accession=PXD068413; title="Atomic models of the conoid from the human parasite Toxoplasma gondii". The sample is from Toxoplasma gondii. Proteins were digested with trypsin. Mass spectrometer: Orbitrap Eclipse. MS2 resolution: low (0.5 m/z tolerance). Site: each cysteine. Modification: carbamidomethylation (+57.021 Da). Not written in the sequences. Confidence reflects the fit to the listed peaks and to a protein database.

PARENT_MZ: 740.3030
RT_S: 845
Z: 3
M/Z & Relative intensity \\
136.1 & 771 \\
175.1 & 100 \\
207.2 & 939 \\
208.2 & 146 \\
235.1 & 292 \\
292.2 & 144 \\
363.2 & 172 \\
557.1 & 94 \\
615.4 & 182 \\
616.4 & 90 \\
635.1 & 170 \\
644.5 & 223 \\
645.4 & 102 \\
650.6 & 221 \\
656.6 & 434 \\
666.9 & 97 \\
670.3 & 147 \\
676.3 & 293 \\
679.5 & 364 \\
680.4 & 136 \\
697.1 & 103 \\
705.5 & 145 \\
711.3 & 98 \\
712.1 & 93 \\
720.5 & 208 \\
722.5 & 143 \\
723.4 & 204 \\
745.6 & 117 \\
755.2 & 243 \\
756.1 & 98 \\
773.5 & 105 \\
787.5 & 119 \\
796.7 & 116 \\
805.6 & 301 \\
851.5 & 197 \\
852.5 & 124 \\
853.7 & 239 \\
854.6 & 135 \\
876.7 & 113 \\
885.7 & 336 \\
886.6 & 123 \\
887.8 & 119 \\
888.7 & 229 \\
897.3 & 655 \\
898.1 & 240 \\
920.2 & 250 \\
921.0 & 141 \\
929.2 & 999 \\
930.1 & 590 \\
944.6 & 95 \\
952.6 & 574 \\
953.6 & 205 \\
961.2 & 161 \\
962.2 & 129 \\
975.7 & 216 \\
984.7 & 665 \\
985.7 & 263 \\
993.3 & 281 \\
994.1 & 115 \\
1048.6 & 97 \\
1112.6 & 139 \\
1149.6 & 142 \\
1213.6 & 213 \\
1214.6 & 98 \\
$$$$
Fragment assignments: 175.1 is y(1)+ +R; 679.5 is y(7)+; 851.5 is y(9)+ +GD; 952.6 is y(10)+ +T; 1112.6 is y(11)+ +C; 557.1 is y(11)++; 1213.6 is y(12)+ +T; 755.2 is y(15)++ +SAH; 805.6 is y(16)++ +T; 885.7 is y(17)++ +C; 929.2 is y(18)++ +S; 993.3 is y(19)++ +Q; 235.1 is b(2)+ +AY; 363.2 is b(3)+ +Q; 207.2 is a(2)+; 711.3 is b(6)+ or y(14)++; 136.1 is immonium Y; 680.4 is y(7)+ isotope; 852.5 is y(9)+ isotope; 953.6 is y(10)+ isotope; 1214.6 is y(12)+ isotope
Best hit: AYQSCTSAHTCTGDGGGM[+15.9949]VSR
Conf.: 0.99
PTMs: oxidation on M18 | Monoisotopic mass: 2217.8838 Da | Precursor mass error: +1.5 ppm | Matched intensity: 44% | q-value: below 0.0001 | Source protein: Succinate dehydrogenase [ubiquinone] flavoprotein subunit, mitochondrial (TGME49_215590, A0A125YI83) | Measured neutral mass: 2217.887 Da